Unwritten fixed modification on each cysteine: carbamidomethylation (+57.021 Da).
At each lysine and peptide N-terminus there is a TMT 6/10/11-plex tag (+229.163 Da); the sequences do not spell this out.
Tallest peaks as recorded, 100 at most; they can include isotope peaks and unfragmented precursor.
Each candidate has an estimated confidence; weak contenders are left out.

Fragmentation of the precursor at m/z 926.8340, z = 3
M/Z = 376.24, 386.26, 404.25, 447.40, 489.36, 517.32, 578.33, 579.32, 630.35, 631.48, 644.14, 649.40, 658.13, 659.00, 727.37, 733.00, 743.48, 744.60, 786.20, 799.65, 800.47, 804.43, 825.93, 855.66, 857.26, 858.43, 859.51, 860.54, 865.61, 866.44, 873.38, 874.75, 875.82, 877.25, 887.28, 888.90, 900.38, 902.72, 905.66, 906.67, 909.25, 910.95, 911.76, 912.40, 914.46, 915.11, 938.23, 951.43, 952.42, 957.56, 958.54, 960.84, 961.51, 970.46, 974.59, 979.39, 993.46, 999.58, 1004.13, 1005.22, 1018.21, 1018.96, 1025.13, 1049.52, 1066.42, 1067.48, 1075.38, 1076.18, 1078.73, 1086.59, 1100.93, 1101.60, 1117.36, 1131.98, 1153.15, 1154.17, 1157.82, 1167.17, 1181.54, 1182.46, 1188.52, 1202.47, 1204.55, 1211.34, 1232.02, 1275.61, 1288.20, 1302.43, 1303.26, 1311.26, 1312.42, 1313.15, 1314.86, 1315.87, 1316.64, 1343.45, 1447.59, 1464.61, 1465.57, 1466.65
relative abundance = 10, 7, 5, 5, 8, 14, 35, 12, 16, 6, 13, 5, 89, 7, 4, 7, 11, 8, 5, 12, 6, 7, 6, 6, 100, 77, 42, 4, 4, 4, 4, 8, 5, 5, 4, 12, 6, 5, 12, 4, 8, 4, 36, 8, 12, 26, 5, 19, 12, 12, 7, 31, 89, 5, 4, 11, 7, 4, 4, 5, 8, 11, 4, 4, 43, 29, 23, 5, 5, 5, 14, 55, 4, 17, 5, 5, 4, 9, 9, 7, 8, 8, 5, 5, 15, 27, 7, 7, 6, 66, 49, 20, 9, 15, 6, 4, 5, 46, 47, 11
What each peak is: y1 +K (376.24), y2 +A (447.40), y3 +M (578.33), y6 +ET(fo)D (951.43), y7 +D (1066.42), y8 +D (1181.54), y10 +PW (1464.61), y10++ (733.00), y11++ +K (911.76), y12++ +V (960.84), y13++ +D (1018.96), y14++ +L (1075.38), y15++ +L (1131.98), y16++ +I (1188.52), y17++ +S (1232.02), b2 +SS (404.25), b3 +I (517.32), b4 +L (630.35), b5 +L (743.48), b7 +DV (957.56), b8 +K (1314.86), b8++ (658.13), b10++ +PW (799.65), b11++ +D (857.26), b12++ +D (914.46), b13++ +E (979.39), b15++ +T(fo)D (1100.93), y5-H2O (804.43), y10-NH3 (1447.59), b2-H2O (386.26), b12-H2O++ (905.66), a3 (489.36), y3 iso1 (579.32), b4 iso1 (631.48), y6 iso1 (952.42), b7 iso1 (958.54), y7 iso1 (1067.48), y8 iso1 (1182.46), y10 iso1 (1465.57)
Top hit: SSILLDVKPWDDET(fo)DMAK (85%)
Mods: formylation on T14
Calculated mass: 2777.4766 Da
Precursor mass error: +1.3 ppm
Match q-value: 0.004
Source protein: Elongation factor 1-beta (EEF1B2, P24534)
Position in protein: 140-157
Observed mass: 2777.480 Da
Order not fixed by the main ion series: P9-W10, T14-D15

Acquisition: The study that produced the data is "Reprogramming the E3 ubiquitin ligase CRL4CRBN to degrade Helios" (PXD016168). Sample origin: Homo sapiens. Protease used: trypsin. Instrument and fragmentation method: Orbitrap Fusion Lumos, CID. Fragments were measured at unit resolution, so match them within 0.5 m/z.